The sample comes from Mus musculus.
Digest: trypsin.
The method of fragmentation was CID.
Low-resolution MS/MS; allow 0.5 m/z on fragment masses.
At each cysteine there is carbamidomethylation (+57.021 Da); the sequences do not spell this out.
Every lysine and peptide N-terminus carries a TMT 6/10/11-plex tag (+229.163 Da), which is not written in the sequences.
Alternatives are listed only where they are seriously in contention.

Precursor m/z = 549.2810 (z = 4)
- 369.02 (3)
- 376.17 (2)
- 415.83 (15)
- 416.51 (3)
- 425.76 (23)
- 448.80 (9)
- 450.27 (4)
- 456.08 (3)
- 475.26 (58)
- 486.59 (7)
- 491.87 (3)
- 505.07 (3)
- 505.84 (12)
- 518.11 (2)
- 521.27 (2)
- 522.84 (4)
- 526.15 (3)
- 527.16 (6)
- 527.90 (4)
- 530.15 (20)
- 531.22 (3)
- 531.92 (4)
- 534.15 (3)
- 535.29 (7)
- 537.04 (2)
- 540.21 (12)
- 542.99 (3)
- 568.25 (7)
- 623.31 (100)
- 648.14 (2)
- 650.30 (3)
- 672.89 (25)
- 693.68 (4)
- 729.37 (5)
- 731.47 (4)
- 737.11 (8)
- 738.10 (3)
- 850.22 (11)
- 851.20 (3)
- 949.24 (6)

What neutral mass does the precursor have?
2193.095 Da, calculated as (m/z − 1.00728) × 4.

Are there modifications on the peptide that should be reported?
The answer is no.

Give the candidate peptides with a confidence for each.
  YSGAELVWCQEEHK (confidence 99%)

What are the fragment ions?
- y7++, 623.31
- b7++, 475.26
- y8++, 672.89
- b6++, 425.76
- y6++, 530.15
- y7+++, 415.83
- b6, 850.22
- y8+++, 448.80
- b5, 737.11
- b8++, 568.25
- b7, 949.24
- y9++, 729.37
- b5 13C, 738.10
- b6 13C, 851.20
- b3, 537.04
- b9++, 648.14
- y1, 376.17

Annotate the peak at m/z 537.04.
The signal at m/z 537.04 is annotated b3: the first 3 residues (YSG), charge 1+.

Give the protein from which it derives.
2-oxoglutarate dehydrogenase-like, mitochondrial (Ogdhl, E9Q7L0), residues 953 to 966.